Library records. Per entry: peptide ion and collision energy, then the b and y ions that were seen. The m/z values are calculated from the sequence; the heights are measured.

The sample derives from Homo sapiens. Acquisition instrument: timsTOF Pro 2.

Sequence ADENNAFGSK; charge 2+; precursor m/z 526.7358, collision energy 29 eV
430.157 358 b4+
509.272 405 y5+
544.200 326 b5+
623.315 344 y6+
866.400 999 y8+

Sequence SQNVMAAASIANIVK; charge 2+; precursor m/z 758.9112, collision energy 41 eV
330.141 656 b3+
429.209 223 b4+
473.308 791 y4+
544.345 364 y5+
560.250 400 b5+
631.287 445 b6+
657.429 280 y6+
702.324 334 b7+
744.461 162 y7+
773.361 325 b8+
815.499 286 y8+
860.393 238 b9+
886.536 385 y9+
957.573 999 y10+
1088.613 229 y11+
1187.682 144 y12+
1301.725 165 y13+

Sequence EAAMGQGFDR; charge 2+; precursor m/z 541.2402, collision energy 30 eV
272.124 255 b3+
290.146 281 y2+
437.214 188 y3+
494.236 530 y4+
622.294 332 y5+
679.316 999 y6+
810.356 327 y7+
881.393 273 y8+
952.431 278 y9+

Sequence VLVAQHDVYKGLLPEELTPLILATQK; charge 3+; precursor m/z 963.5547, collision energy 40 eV
447.256 624 y4+
560.340 660 y5+
648.383 343 b6+
662.375 999 b12++
673.424 384 y6+
718.917 486 b13++
726.919 508 y13++
763.410 437 b7+
831.964 419 b15++
862.478 714 b8+
883.561 183 y8+
896.486 330 b16++
953.028 330 b17++
984.609 459 y9+
1003.552 205 b18++
1025.542 660 b9+
1097.693 268 y10+
1121.141 330 y20++
1165.162 722 b21++
1210.658 308 b11+
1226.735 526 y11+
1436.826 232 b13+
1452.831 45 y13+

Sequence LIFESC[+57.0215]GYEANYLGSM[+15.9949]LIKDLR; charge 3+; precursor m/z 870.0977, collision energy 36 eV
524.795 494 y9++
581.337 762 y10++
590.318 814 b5+
819.930 994 y14++
901.461 453 y15++
970.434 479 b8+
1048.582 798 y9+
1161.666 572 y10+
1447.620 999 b12+